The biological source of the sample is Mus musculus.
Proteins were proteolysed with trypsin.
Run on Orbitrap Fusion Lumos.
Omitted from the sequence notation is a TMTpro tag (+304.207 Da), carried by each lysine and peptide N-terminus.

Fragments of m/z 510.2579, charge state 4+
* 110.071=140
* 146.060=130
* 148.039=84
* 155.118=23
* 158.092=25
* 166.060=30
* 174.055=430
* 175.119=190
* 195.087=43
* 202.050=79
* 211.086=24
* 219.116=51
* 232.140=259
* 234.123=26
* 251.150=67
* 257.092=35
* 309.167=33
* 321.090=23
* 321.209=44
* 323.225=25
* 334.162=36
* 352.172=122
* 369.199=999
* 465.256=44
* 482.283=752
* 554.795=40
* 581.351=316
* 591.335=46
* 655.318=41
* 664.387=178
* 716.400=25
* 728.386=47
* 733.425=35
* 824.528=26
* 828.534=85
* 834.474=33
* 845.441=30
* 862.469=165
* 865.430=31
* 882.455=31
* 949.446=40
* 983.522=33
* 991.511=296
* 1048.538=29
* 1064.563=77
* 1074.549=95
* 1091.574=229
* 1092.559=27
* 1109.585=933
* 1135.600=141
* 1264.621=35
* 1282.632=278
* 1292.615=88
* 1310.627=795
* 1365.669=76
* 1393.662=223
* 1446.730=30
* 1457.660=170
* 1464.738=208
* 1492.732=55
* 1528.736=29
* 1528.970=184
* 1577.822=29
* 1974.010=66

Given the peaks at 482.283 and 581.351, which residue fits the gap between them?
It works out to 99.068, which fits valine (V) (residue mass 99.068).

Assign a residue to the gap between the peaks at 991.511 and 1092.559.
That is a gap of 101.048, so it matches threonine (T) (residue mass 101.048).

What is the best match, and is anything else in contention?
  RNSAEETW[+31.9898]M[+15.9949]VIHGR [90%]

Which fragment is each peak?
mz,ion
369.199,y3
1310.627,b8
482.283,y4
581.351,y5
991.511,b6
1282.632,a8
232.140,y2
1393.662,b9-CH4SO
175.119,y1
664.387,y6-CH4SO
1457.660,b9
862.469,b5
110.071,immonium H
352.172,y3-NH3
1074.549,b7-H2O
1292.615,b8-H2O
1064.563,a7
251.150,internal IH
1492.732,b10-CH4SO
728.386,y6
465.256,y4-NH3
195.087,internal HG
733.425,b4
834.474,a5
882.455,y7-CH4SO
845.441,b5-NH3
1092.559,b7
158.092,y1-NH3
716.400,b4-NH3

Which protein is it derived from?
Cytochrome b5 type B (Cyb5b, Q9CQX2), residues 31 to 44.

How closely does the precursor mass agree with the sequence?
Taking 510.2578 as the calculated m/z, the error equals +0.1 ppm.